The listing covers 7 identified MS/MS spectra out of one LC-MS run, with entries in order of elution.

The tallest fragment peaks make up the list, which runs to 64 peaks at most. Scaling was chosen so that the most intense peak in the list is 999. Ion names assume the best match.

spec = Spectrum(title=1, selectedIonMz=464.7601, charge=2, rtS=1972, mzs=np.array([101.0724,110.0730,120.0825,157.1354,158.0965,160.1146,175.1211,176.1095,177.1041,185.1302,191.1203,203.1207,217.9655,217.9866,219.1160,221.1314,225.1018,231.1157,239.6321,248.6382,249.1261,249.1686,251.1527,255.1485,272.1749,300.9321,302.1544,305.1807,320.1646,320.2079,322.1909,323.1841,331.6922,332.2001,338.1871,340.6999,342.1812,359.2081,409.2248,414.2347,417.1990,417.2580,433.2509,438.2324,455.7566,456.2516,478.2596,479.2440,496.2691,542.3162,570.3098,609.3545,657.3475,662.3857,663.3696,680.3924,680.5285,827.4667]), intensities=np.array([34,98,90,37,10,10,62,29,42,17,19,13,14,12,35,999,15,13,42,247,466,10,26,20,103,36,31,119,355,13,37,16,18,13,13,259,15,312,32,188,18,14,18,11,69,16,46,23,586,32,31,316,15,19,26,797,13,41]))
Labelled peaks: 110.0730 -> H immonium; 120.0825 -> F immonium; 157.1354 -> int(AL-CO); 158.0965 -> y1-NH3; 175.1211 -> y1; 185.1302 -> int(AL); 191.1203 -> int(FA-CO); 219.1160 -> int(FA); 221.1314 -> a2; 225.1018 -> int(HS); 231.1157 -> b2-H2O; 239.6321 -> y4-H2O++; 248.6382 -> y4++; 249.1261 -> b2; 251.1527 -> int(LH); 255.1485 -> y2-NH3; 272.1749 -> y2; 302.1544 -> b3-H2O; 305.1807 -> y5++; 320.1646 -> b3; 322.1909 -> int(ALH); 331.6922 -> y6-H2O++; 332.2001 -> int(FAL); 338.1871 -> int(LHS); 340.6999 -> y6++; 342.1812 -> y3-NH3; 359.2081 -> y3; 409.2248 -> int(ALHS); 414.2347 -> y7++; 433.2509 -> b4; 455.7566 -> precursor-H2O++; 478.2596 -> y4-H2O; 479.2440 -> y4-NH3; 496.2691 -> y4; 542.3162 -> a5; 570.3098 -> b5; 609.3545 -> y5; 657.3475 -> b6; 662.3857 -> y6-H2O; 663.3696 -> y6-NH3; 680.3924 -> y6; 827.4667 -> y7
Sequence: TFALHSPR
Confidence: 99%
Mods: none
Matched intensity: 95%
Backbone bonds with an ion: 7 of 7

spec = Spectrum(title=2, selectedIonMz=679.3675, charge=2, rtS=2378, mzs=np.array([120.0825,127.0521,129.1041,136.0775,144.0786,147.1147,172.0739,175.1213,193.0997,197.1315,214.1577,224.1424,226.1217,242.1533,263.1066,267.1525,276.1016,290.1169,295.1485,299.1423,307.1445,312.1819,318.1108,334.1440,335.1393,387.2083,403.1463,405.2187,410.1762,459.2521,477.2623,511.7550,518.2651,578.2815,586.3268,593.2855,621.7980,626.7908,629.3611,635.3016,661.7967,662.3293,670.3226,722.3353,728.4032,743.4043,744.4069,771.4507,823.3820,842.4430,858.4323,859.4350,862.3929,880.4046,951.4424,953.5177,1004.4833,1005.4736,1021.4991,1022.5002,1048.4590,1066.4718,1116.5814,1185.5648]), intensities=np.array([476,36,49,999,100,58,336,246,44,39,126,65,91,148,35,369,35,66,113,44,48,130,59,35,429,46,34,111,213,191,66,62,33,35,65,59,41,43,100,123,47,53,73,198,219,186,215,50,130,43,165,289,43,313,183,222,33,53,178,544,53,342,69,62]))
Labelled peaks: 129.1041 -> y1-H2O; 136.0775 -> Y immonium; 147.1147 -> y1; 214.1577 -> a2; 224.1424 -> b2-H2O; 242.1533 -> b2; 387.2083 -> b3-H2O; 405.2187 -> b3; 477.2623 -> y9++; 518.2651 -> y5; 728.4032 -> y7; 953.5177 -> y9; 1116.5814 -> y10
Sequence: QLYPQPINAEGK
Confidence: 90%
Mods: none
Matched intensity: 24%
Backbone bonds with an ion: 5 of 11
Likely interfering peptide: NGYYDNGIFHR [z=2] - 172.0739 -> b2; 175.1213 -> y1; 312.1819 -> y2; 335.1393 -> b3; 459.2521 -> y3; 629.3611 -> y5; 743.4043 -> y6; 858.4323 -> y7; 1021.4991 -> y8

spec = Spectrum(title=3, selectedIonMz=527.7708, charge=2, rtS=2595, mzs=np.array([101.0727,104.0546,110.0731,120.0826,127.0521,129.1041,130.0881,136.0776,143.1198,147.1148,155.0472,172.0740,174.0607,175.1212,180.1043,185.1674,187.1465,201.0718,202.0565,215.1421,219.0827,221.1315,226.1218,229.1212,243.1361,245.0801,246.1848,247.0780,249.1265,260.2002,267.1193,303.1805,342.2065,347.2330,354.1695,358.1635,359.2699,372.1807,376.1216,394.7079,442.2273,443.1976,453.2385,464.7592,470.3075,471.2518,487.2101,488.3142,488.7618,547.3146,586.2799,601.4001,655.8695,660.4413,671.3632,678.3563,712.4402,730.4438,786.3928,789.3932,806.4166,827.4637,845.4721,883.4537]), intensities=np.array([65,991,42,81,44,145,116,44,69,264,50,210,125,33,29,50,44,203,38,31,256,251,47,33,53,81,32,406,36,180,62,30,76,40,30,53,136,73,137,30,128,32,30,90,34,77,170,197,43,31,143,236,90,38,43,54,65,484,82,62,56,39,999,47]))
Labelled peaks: 101.0727 -> Q immonium; 104.0546 -> M immonium; 120.0826 -> F immonium; 129.1041 -> y1-H2O; 130.0881 -> y1-NH3; 147.1148 -> y1; 221.1315 -> a2; 249.1265 -> b2; 260.2002 -> y2; 394.7079 -> y7-H2O++; 547.3146 -> y5; 678.3563 -> y6; 789.3932 -> y7-NH3; 806.4166 -> y7
Sequence: TFQMADTLK
Confidence: 99%
Mods: none
Matched intensity: 30%
Backbone bonds with an ion: 5 of 8

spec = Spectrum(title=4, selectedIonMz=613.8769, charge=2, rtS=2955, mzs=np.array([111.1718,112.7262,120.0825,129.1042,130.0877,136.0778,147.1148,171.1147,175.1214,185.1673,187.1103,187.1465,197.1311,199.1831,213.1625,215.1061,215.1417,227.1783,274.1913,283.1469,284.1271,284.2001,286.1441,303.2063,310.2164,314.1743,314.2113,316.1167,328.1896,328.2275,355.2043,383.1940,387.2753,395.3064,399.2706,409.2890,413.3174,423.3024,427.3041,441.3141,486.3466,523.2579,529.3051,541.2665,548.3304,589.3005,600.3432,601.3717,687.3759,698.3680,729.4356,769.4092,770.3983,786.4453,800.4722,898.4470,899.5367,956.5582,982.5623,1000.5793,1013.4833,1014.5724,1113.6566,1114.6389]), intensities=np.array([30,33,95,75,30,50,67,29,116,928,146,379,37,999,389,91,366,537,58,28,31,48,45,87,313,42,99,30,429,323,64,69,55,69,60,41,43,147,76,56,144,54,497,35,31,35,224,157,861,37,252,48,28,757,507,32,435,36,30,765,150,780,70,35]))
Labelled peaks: 129.1042 -> y1-H2O; 130.0877 -> y1-NH3; 147.1148 -> y1; 185.1673 -> int(LV-CO); 187.1103 -> int(VS); 187.1465 -> int(IT-CO); 197.1311 -> int(IT-H2O); 199.1831 -> a2; 213.1625 -> int(LV); 215.1417 -> int(IT); 227.1783 -> b2; 284.1271 -> int(PEG); 286.1441 -> int(EGV); 303.2063 -> y3; 310.2164 -> b3-H2O; 314.2113 -> int(TLV); 328.2275 -> b3; 355.2043 -> int(VSAP); 413.3174 -> a4; 423.3024 -> b4-H2O; 441.3141 -> b4; 529.3051 -> y5; 548.3304 -> y11-H2O++; 600.3432 -> y6; 687.3759 -> y7; 786.4453 -> y8; 899.5367 -> y9; 982.5623 -> y10-H2O; 1000.5793 -> y10; 1113.6566 -> y11
Sequence: LITLVSAPEGVK
Confidence: 99%
Mods: none
Matched intensity: 70%
Backbone bonds with an ion: 9 of 11

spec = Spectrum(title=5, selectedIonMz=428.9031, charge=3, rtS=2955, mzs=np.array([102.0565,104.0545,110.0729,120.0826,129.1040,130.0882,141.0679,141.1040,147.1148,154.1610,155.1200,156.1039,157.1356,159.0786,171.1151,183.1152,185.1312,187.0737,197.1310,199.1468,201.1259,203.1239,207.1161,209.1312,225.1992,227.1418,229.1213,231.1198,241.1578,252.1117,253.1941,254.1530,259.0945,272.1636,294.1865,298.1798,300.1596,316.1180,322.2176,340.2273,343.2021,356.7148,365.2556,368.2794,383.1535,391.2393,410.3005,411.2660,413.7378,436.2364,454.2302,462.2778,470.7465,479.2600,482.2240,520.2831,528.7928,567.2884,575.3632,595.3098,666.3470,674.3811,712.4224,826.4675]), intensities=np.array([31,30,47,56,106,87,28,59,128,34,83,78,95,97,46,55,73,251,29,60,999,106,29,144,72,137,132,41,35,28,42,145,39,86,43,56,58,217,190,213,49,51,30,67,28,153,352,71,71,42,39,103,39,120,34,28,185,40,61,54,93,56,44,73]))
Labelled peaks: 104.0545 -> M immonium; 110.0729 -> H immonium; 120.0826 -> F immonium; 129.1040 -> y1-H2O; 130.0882 -> y1-NH3; 147.1148 -> y1; 201.1259 -> a2; 229.1213 -> b2; 294.1865 -> y2; 356.7148 -> y6++; 383.1535 -> int(MNH); 391.2393 -> y3; 413.7378 -> y7++; 436.2364 -> int(NHLA); 462.2778 -> y4; 470.7465 -> y8-NH3++; 479.2600 -> y8++; 482.2240 -> int(VMNH); 520.2831 -> y9-NH3++; 528.7928 -> y9++; 575.3632 -> y5; 712.4224 -> y6; 826.4675 -> y7
Sequence: DIVMNHLAPFK
Confidence: 99%
Mods: none
Matched intensity: 43%
Backbone bonds with an ion: 9 of 10

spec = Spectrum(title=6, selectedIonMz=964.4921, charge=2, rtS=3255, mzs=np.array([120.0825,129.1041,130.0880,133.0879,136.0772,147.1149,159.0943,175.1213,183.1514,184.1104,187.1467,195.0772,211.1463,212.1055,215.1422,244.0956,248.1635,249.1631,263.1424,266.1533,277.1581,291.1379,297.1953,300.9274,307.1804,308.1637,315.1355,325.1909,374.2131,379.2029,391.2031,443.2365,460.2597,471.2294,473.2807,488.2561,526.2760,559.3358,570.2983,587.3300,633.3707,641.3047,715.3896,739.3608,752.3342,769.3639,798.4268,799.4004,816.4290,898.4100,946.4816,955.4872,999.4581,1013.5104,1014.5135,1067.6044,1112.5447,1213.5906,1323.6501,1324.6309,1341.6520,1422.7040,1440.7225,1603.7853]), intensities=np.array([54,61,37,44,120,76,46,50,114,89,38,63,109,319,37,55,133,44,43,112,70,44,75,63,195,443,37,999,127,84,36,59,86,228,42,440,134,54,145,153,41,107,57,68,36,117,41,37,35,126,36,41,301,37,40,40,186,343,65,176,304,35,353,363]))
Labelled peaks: 120.0825 -> F immonium; 129.1041 -> y1-H2O; 130.0880 -> y1-NH3; 136.0772 -> Y immonium; 147.1149 -> y1; 183.1514 -> int(PI-CO); 184.1104 -> a2; 187.1467 -> int(TL-CO); 195.0772 -> b2-NH3; 211.1463 -> int(PI); 212.1055 -> b2; 215.1422 -> int(TL); 244.0956 -> int(QD); 248.1635 -> y2; 249.1631 -> int(IY-CO); 263.1424 -> int(YV); 277.1581 -> int(IY); 297.1953 -> a3; 307.1804 -> b3-H2O; 308.1637 -> b3-NH3; 325.1909 -> b3; 374.2131 -> int(PIY); 379.2029 -> y3; 391.2031 -> int(YVQ); 460.2597 -> a4; 471.2294 -> b4-NH3; 473.2807 -> int(PIYV); 488.2561 -> b4; 526.2760 -> y4; 570.2983 -> b5-NH3; 587.3300 -> b5; 641.3047 -> y5; 715.3896 -> b6; 752.3342 -> y6-NH3; 769.3639 -> y6; 798.4268 -> b7-H2O; 816.4290 -> b7; 898.4100 -> y7; 955.4872 -> precursor-H2O++; 999.4581 -> y8; 1112.5447 -> y9; 1213.5906 -> y10; 1323.6501 -> y11-H2O; 1324.6309 -> y11-NH3; 1341.6520 -> y11; 1422.7040 -> y12-H2O; 1440.7225 -> y12; 1603.7853 -> y13
Sequence: NPIYVQTLTEQDFMTK
Confidence: 99%
Mods: none
Matched intensity: 90%
Backbone bonds with an ion: 14 of 15

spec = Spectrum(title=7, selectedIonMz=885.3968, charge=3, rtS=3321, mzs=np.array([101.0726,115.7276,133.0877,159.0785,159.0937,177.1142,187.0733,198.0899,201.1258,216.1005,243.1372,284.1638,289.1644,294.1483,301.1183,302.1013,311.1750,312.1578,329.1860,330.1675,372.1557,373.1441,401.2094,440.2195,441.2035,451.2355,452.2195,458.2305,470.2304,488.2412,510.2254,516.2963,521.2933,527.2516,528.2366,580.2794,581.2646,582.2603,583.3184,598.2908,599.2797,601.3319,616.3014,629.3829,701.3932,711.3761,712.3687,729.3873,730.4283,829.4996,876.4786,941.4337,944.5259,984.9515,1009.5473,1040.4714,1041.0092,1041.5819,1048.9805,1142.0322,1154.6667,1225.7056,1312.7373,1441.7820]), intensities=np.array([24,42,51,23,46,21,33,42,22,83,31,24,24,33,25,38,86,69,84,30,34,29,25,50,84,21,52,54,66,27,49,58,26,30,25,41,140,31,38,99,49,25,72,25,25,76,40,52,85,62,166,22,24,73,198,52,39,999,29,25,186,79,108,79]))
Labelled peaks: 101.0726 -> Q immonium; 159.0785 -> a2; 159.0937 -> W immonium; 187.0733 -> b2; 301.1183 -> b3; 372.1557 -> b4; 941.4337 -> y17++; 984.9515 -> y18++; 1040.4714 -> y19-NH3++; 1048.9805 -> y19++
Sequence: GENAWQSANAETWHAFEDAYTAGK
Confidence: 90%
Mods: none
Matched intensity: 8%
Backbone bonds with an ion: 6 of 23

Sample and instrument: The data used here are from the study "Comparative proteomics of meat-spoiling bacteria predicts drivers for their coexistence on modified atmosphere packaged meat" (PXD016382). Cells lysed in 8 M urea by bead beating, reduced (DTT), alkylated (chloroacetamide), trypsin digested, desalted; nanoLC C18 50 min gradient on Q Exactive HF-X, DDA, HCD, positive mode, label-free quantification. Recorded for this sample: material: bacterial cells; medium: meat simulation medium; time: exponential growth phase. Enzyme: trypsin. MS2 spectra: HCD, acquired on Q Exactive HF-X.